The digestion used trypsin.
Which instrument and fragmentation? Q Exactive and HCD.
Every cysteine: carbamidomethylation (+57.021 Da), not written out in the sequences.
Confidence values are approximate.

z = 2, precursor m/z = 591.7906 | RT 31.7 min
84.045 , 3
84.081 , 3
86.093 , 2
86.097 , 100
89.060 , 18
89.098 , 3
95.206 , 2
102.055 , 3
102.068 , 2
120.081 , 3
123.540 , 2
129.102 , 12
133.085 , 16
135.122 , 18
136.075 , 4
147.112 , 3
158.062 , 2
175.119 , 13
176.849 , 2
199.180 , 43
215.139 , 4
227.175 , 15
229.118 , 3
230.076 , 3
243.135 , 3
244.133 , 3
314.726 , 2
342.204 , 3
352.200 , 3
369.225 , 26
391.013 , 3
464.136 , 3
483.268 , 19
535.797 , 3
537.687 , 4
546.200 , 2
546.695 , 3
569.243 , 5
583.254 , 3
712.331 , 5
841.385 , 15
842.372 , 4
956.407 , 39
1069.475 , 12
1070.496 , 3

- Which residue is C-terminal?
  Arginine, written R.

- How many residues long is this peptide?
  Its length is 10 residues.

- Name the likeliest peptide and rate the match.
  ILDENDNPPR
Estimated probability: 0.99

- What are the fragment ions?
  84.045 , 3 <immonium E-H2O>
84.081 , 3 <n/a>
86.093 , 2 <n/a>
86.097 , 100 <immonium L/I>
89.060 , 18 <n/a>
89.098 , 3 <n/a>
95.206 , 2 <n/a>
102.055 , 3 <immonium E>
102.068 , 2 <n/a>
120.081 , 3 <n/a>
123.540 , 2 <n/a>
129.102 , 12 <n/a>
133.085 , 16 <n/a>
135.122 , 18 <n/a>
136.075 , 4 <n/a>
147.112 , 3 <n/a>
158.062 , 2 <n/a>
175.119 , 13 <y1>
176.849 , 2 <n/a>
199.180 , 43 <a2>
215.139 , 4 <n/a>
227.175 , 15 <b2>
229.118 , 3 <internal LD>
230.076 , 3 <internal ND>
243.135 , 3 <n/a>
244.133 , 3 <n/a>
314.726 , 2 <n/a>
342.204 , 3 <b3>
352.200 , 3 <y3-NH3>
369.225 , 26 <y3>
391.013 , 3 <n/a>
464.136 , 3 <n/a>
483.268 , 19 <y4>
535.797 , 3 <n/a>
537.687 , 4 <n/a>
546.200 , 2 <n/a>
546.695 , 3 <n/a>
569.243 , 5 <n/a>
583.254 , 3 <n/a>
712.331 , 5 <y6>
841.385 , 15 <y7>
842.372 , 4 <n/a>
956.407 , 39 <y8>
1069.475 , 12 <y9>
1070.496 , 3 <n/a>

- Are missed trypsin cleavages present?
  None.

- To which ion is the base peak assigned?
  m/z 86.097 = immonium L/I; the immonium ion of leucine or isoleucine.

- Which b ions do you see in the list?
  b2 and b3.

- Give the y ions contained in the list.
  y1, y3, y4, y6, y7, y8 and y9.